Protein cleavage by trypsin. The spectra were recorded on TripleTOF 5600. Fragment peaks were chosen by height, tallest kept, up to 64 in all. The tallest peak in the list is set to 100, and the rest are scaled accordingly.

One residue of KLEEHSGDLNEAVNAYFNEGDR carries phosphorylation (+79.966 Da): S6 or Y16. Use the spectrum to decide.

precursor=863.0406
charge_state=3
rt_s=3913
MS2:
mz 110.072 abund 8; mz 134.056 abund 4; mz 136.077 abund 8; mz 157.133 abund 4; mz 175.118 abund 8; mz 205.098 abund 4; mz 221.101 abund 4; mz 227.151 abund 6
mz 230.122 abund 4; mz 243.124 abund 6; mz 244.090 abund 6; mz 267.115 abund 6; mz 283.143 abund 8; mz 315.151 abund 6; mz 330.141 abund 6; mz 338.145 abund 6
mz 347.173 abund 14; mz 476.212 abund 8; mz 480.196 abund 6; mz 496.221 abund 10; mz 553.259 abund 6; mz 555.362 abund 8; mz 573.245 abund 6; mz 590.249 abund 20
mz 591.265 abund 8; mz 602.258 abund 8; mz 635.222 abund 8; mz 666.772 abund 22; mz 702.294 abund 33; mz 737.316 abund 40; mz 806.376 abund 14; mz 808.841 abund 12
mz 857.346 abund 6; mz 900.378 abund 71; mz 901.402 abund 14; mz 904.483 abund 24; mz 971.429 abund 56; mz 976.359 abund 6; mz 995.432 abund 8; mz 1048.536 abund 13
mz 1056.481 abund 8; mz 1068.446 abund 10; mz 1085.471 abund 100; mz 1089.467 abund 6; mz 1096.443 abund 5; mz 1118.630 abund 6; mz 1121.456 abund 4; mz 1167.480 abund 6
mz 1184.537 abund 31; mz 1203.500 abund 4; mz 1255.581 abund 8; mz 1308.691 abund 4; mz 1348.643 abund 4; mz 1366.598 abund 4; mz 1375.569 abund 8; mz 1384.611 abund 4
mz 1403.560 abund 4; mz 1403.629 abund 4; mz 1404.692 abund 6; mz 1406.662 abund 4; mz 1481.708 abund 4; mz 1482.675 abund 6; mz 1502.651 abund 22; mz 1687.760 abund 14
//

KLEEHS[Phospho]GDLNEAVNAYFNEGDR, with S6 as the site. There is a fit between y7 at 900.378, y8 at 971.429 and y9 at 1085.471 and S6, and none between y7 at 900.378, y8 at 971.429 and y9 at 1085.471 and Y16.

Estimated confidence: near certain, 99%
Ion assignments:
- 175.12: y1
- 347.17: y3
- 476.21: y4
- 590.25: y5
- 737.32: y6
- 900.38: y7
- 971.43: y8
- 1085.47: y9
- 1184.54: y10
- 1255.58: y11
- 1384.61: y12
- 806.38: y14^2
- 976.36: b8
- 1089.47: b9
- 1203.50: b10
- 602.26: b10^2
- 666.77: b11^2
- 1403.56: b12
- 702.29: b12^2
- 1502.65: b13
- 808.84: b14^2
- 1687.76: b15
- 330.14: y3-17
- 1068.45: y9-17
- 1366.60: y12-18
- 995.43: y18-98^2
- 553.26: b10-98^2
- 1404.69: b13-98
- 244.09: int. NE
- 496.22: int. NAYF
- 110.07: imm(H)
- 136.08: imm(Y)